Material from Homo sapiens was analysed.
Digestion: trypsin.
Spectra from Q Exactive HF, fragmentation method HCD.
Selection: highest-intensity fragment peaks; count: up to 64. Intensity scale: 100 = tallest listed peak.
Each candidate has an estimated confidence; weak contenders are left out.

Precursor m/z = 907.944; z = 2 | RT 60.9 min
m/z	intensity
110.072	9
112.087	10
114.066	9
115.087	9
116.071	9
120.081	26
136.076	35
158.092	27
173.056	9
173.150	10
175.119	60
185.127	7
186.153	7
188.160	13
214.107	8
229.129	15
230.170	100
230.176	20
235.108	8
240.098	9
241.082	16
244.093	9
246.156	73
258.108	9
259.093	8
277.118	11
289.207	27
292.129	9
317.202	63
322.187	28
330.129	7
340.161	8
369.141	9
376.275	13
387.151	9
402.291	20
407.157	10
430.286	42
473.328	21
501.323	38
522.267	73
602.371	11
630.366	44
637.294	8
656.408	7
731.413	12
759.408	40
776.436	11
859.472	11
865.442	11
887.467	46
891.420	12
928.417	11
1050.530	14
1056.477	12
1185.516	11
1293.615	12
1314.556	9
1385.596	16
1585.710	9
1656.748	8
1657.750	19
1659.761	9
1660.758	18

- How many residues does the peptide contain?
  Length: 13 residues.

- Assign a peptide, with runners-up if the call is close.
  (+229.16)-SLAEEQYQDFEAR (confidence 99%)

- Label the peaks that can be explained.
  * 175.119 = y1
* 246.156 = y2
* 522.267 = y4
* 637.294 = y5
* 928.417 = y7
* 1056.477 = y8
* 1185.516 = y9
* 1314.556 = y10
* 1385.596 = y11
* 317.202 = b1
* 430.286 = b2
* 501.323 = b3
* 630.366 = b4
* 759.408 = b5
* 887.467 = b6
* 1050.530 = b7
* 1293.615 = b9
* 158.092 = y1-NH3
* 229.129 = y2-NH3
* 289.207 = a1
* 402.291 = a2
* 473.328 = a3
* 602.371 = a4
* 731.413 = a5
* 859.472 = a6
* 185.127 = internal LA
* 240.098 = internal EQ-H2O
* 241.082 = internal EE-H2O
* 244.093 = internal QD
* 258.108 = internal EQ
* 259.093 = internal EE
* 277.118 = internal FE
* 292.129 = internal QY
* 330.129 = internal AEE
* 369.141 = internal EEQ-H2O
* 387.151 = internal EEQ
* 407.157 = internal YQD
* 112.087 = R-NH3 immonium
* 120.081 = F immonium
* 136.076 = Y immonium
* 230.170 = intact tag

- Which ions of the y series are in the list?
  y1, y2, y4, y5, y7, y8, y9, y10 and y11.

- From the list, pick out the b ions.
  b1, b2, b3, b4, b5, b6, b7 and b9.